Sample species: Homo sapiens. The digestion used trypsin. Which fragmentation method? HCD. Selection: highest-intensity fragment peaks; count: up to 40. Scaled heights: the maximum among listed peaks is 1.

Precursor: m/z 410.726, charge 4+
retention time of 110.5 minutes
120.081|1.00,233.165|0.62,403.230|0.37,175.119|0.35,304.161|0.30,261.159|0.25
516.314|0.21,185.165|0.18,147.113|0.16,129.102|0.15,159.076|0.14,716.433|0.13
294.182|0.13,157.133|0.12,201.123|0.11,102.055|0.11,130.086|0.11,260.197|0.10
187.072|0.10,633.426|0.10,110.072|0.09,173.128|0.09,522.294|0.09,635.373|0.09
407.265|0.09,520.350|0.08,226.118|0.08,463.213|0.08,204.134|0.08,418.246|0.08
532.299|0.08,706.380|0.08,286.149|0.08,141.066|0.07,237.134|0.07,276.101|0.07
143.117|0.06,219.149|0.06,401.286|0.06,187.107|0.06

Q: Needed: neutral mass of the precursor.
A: Applying (m/z − 1.00728) × 4 yields 1638.875 Da.

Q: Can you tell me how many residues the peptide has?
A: Residue count: 14.

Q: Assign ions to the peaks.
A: {"120.081": "immonium F", "233.165": "a2", "403.230": "y3", "175.119": "y1", "304.161": "y2", "261.159": "b2", "516.314": "y4", "716.433": "y6", "201.123": "internal LS", "102.055": "immonium E", "110.072": "immonium H", "173.128": "internal LS-CO", "226.118": "internal PQ", "418.246": "y7-H2O++", "532.299": "y9-NH3++", "286.149": "y2-H2O", "237.134": "internal VH"}

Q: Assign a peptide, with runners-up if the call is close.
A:
- FLSDPQVHTVLVER - 0.99

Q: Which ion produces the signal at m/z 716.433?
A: m/z 716.433, ion y6, the last 6 residues (TVLVER), charge 1+.